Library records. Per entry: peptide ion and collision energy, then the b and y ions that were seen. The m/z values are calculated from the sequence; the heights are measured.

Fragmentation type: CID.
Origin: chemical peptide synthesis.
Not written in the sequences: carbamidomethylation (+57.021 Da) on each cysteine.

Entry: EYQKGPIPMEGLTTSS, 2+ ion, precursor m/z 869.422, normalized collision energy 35
293.113, 2 b2
294.130, 6 y3
395.177, 14 y4
421.172, 15 b3
457.243, 1 b8^2+
508.261, 9 y5
549.267, 9 b4
565.283, 14 y6
587.284, 1 b10^2+
606.288, 9 b5
659.340, 5 y13^2+
672.337, 9 b12^2+
694.325, 52 y7
703.341, 4 b6
723.369, 75 y14^2+
773.385, 35 b14^2+
804.901, 13 y15^2+
816.425, 568 b7
825.366, 10 y8
913.478, 5 b8
922.419, 999 y9
1035.503, 5 y10
1044.518, 29 b9
1132.555, 16 y11
1173.561, 51 b10
1189.577, 89 y12
1230.582, 7 b11
1317.672, 35 y13
1343.666, 48 b12
1444.714, 28 b13
1445.730, 21 y14
1545.762, 2 b14

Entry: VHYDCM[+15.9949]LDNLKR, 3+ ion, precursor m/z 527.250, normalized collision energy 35
175.119, 19 y1
208.653, 3 y3^2+
237.135, 211 b2
258.116, 4 b4^2+
265.674, 28 y4^2+
303.214, 22 y2
323.188, 15 y5^2+
338.131, 4 b5^2+
379.730, 7 y6^2+
400.198, 39 b3
411.649, 20 b6^2+
416.298, 25 y3
453.247, 13 y7^2+
468.191, 8 b7^2+
515.225, 139 b4
530.341, 11 y4
533.263, 62 y8^2+
582.726, 9 b9^2+
590.776, 90 y9^2+
639.268, 11 b10^2+
645.368, 51 y5
672.308, 999 y10^2+
675.255, 45 b5
703.316, 4 b11^2+
740.837, 25 y11^2+
758.452, 31 y6
822.291, 21 b6
905.487, 6 y7
935.375, 7 b7
1050.402, 12 b8
1065.518, 2 y8
1164.445, 1 b9
1180.545, 1 y9
1277.529, 5 b10

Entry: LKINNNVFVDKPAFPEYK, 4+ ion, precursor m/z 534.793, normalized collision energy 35
178.139, 1 b3^2+
220.113, 1 y3^2+
235.160, 1 b4^2+
242.186, 8 b2
268.639, 9 y4^2+
292.182, 2 b5^2+
310.176, 15 y2
327.180, 1 y8^3+
342.174, 6 y5^2+
349.203, 32 b6^2+
355.270, 1 b3
365.522, 1 y9^3+
377.692, 1 y6^2+
398.545, 144 y10^3+
398.737, 144 b7^2+
426.219, 7 y7^2+
429.247, 1 b11^3+
439.219, 2 y3
447.568, 118 y11^3+
461.598, 2 b12^3+
469.313, 5 b4
472.272, 24 b8^2+
480.590, 12 y12^3+
485.277, 3 b13^3+
490.266, 6 y8^2+
518.605, 11 y13^3+
536.271, 1 y4
547.779, 34 y9^2+
556.619, 4 y14^3+
566.651, 5 b15^3+
579.319, 2 b10^2+
583.356, 6 b5
594.633, 2 y15^3+
597.314, 104 y10^2+
609.665, 5 b16^3+
643.367, 2 b11^2+
670.848, 999 y11^2+
683.340, 16 y5
697.399, 38 b6
720.382, 35 y12^2+
727.412, 15 b13^2+
754.377, 1 y6
777.404, 2 y13^2+
796.468, 35 b7
800.946, 15 b14^2+
834.425, 1 y14^2+
849.472, 1 b15^2+
851.430, 5 y7
891.446, 1 y15^2+
913.994, 1 b16^2+
943.536, 2 b8
979.525, 1 y8
995.525, 1 b17^2+
1042.604, 1 b9
1094.552, 1 y9
1157.631, 1 b10
1285.726, 1 b11

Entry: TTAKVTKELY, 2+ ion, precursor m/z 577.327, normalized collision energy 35
182.081, 162 y1
203.103, 172 b2
251.155, 2 b5^2+
274.140, 24 b3
295.165, 268 y2
327.179, 9 y5^2+
365.727, 37 b7^2+
402.235, 163 b4
424.208, 55 y3
430.248, 165 b8^2+
440.761, 135 y7^2+
476.279, 537 y8^2+
486.790, 999 b9^2+
501.303, 510 b5
526.803, 216 y9^2+
552.303, 192 y4
602.351, 358 b6
653.350, 560 y5
730.446, 214 b7
752.419, 737 y6
859.488, 308 b8
880.514, 241 y7
951.551, 290 y8
972.572, 173 b9
1052.599, 7 y9

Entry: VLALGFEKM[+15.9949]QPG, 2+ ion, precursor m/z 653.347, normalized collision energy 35
213.160, 52 b2
284.197, 146 b3
301.151, 22 y3
353.165, 4 y6^2+
397.281, 62 b4
448.186, 16 y4
454.302, 52 b5
455.210, 19 y8^2+
503.276, 37 b9^2+
511.752, 233 y9^2+
547.271, 152 y10^2+
567.305, 189 b10^2+
576.281, 144 y5
601.371, 97 b6
603.813, 22 y11^2+
615.831, 169 b11^2+
705.324, 139 y6
730.413, 91 b7
852.392, 135 y7
858.508, 42 b8
909.413, 384 y8
1005.544, 119 b9
1022.498, 75 y9
1093.535, 55 y10
1133.602, 999 b10
1206.619, 1 y11

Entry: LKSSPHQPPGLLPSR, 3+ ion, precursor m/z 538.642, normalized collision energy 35
175.119, 27 y1
180.106, 14 y3^2+
242.186, 126 b2
257.155, 16 b5^2+
262.151, 16 y2
293.190, 29 y5^2+
325.685, 29 b6^2+
329.218, 30 b3
359.204, 107 y3
370.227, 115 y7^2+
389.714, 226 b7^2+
416.250, 46 b4
418.753, 999 y8^2+
438.240, 88 b8^2+
472.288, 144 y4
482.782, 66 y9^2+
486.767, 100 b9^2+
513.303, 160 b5
515.277, 151 b10^2+
551.312, 56 y10^2+
585.372, 74 y5
599.838, 152 y11^2+
628.362, 150 b12^2+
642.393, 76 y6
643.354, 269 y12^2+
650.362, 216 b6
676.888, 54 b13^2+
686.870, 902 y13^2+
720.404, 110 b14^2+
739.446, 130 y7
778.421, 280 b7
836.499, 290 y8
875.473, 71 b8
964.557, 16 y9
972.526, 7 b9
1029.548, 4 b10
1101.616, 2 y10
1142.632, 6 b11